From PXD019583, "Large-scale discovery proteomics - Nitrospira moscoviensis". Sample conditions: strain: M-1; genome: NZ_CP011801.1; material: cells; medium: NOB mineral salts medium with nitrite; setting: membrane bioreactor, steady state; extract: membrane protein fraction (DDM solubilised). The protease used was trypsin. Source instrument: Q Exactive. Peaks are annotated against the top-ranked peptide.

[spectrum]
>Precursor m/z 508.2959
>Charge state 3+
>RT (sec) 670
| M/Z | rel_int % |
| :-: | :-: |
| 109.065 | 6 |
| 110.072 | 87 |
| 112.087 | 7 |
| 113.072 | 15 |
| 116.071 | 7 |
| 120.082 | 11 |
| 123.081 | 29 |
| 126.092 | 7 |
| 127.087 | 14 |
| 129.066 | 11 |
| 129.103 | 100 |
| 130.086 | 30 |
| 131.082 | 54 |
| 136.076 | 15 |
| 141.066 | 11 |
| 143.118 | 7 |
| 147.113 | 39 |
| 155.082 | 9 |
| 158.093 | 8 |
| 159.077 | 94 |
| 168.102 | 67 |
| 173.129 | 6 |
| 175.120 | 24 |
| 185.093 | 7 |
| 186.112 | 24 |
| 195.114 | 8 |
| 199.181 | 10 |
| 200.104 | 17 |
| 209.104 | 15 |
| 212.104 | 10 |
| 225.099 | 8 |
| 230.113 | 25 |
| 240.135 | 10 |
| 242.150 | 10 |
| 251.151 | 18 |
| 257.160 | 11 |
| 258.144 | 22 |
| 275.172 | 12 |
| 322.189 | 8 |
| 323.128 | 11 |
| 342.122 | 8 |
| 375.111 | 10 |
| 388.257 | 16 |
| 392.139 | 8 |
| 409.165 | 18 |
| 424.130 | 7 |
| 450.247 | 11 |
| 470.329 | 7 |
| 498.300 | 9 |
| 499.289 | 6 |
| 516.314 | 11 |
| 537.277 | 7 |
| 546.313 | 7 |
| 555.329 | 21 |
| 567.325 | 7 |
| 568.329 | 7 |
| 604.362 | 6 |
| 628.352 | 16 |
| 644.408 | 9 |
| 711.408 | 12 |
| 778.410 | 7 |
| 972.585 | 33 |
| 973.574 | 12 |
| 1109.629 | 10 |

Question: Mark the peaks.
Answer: imm. H = 110.072, internal-GA = 129.066, y1-H2O = 129.103, y1-NH3 = 130.086, a2 = 131.082, b2-H2O = 141.066, y1 = 147.113, b2 = 159.077, internal-GAA = 200.104, b3-H2O = 212.104, internal-HS = 225.099, b3 = 230.113, internal-QL = 242.150, internal-LH = 251.151, y2-H2O = 257.160, y2-NH3 = 258.144, y2 = 275.172, internal-ALH = 322.189, y3 = 388.257, y4-NH3 = 499.289, y4 = 516.314, y9-H2O++ = 546.313, y9++ = 555.329, y5 = 644.408, y13++ = 711.408, y8 = 972.585

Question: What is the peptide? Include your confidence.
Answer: {"TGAALHSQLKQLQK": 0.99}

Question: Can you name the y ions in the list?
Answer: y1, y2, y3, y4, y5, y8, y9 and y13.